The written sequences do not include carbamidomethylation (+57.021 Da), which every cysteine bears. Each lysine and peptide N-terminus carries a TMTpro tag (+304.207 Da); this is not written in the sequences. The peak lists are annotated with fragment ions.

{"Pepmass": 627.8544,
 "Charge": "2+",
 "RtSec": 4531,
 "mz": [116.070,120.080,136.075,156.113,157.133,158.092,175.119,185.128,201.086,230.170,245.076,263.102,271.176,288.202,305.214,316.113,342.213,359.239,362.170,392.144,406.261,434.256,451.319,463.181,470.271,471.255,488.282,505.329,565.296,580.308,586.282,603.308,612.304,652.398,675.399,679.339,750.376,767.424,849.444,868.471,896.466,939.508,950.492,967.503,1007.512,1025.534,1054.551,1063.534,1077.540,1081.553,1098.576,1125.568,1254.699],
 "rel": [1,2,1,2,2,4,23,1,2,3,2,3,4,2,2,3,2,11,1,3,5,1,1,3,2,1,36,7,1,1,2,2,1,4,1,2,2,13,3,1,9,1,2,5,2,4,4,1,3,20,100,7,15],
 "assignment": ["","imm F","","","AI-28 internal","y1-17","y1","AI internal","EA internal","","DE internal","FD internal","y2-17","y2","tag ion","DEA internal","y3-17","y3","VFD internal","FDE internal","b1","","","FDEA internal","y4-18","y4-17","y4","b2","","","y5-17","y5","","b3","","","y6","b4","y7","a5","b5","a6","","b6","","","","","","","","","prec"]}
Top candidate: TVFDEAIR (prob. 0.99)
Modifications: only the fixed ones; Cleavages seen: 7 of 7

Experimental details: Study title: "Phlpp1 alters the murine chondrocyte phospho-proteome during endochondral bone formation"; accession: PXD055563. Species: Mus musculus. Conditions of this sample: material: chondrocytes; extract: total protein (unenriched); fraction: 12. Proteins were proteolysed with trypsin. Measured on Orbitrap Fusion Lumos.